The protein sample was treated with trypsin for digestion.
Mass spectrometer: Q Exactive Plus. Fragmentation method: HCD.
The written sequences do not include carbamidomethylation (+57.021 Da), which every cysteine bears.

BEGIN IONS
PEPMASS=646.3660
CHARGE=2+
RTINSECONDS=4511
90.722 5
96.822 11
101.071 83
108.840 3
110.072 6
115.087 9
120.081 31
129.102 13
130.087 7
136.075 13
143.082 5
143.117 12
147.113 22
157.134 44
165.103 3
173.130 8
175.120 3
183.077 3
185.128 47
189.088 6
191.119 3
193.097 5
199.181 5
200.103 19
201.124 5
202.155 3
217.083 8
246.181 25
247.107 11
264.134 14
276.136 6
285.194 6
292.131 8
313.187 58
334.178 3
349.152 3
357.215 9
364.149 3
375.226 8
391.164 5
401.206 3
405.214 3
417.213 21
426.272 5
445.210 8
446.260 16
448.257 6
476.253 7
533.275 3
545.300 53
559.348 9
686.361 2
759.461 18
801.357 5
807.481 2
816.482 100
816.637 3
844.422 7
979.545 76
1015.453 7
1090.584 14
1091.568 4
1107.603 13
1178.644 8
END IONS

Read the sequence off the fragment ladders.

The precursor is at m/z 646.3660, its charge is 2+, and its neutral mass is 1290.717 Da.

y fragments, read from the C-terminus, starting with one water and one proton (19.018):
y1 147.113: +128.095 = K
y2 246.181: +99.068 = V
y3 375.226: +129.045 = E
y4 446.260: +71.034 = A
y5 559.348: +113.088 = L/I
y7 759.461: +200.113 = possibly L/I + S, or T + V (order not shown)
y8 816.482: +57.021 = G
y9 979.545: +163.063 = Y
y10 1107.603: +128.058 = Q
y11 1178.644: +71.041 = A
The gap from the last y ion to the whole peptide (MH+) is 113.08, which corresponds to L/I

Stepping through the b ions from the N-terminus, beginning from a proton (1.007):
b2 185.128: +184.121 = possibly A + L/I (order not shown)
b3 313.187: +128.059 = Q
b4 476.253: +163.066 = Y
b5 533.275: +57.022 = G

Putting the steps together: LAQYG(200.113 Da)LAEVK. This is not a full sequence. Mass does not tell L from I, so L stands for either.

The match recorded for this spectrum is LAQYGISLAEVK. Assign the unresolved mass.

200.113 = IS (calculated 200.116)
The whole peptide comes to 1290.718 Da, against 1290.717 measured.

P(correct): 99%
Ion assignments: immonium Q (101.071); y1-18 (129.102); y1-17 (130.087); immonium Y (136.075); y1 (147.113); a2 (157.134); int IS-28 (173.130); b2 (185.128); int AQ (200.103); int IS (201.124); y2 (246.181); int QY-28 (264.134); a3 (285.194); int QY (292.131); b3 (313.187); int YGI (334.178); int QYG (349.152); y3-18 (357.215); y3 (375.226); y4 (446.260); a4 (448.257); b4 (476.253); b5 (533.275); y10-18^2 (545.300); y5 (559.348); y7 (759.461); y8 (816.482); y9 (979.545); y10-17 (1090.584); y10 (1107.603); y11 (1178.644)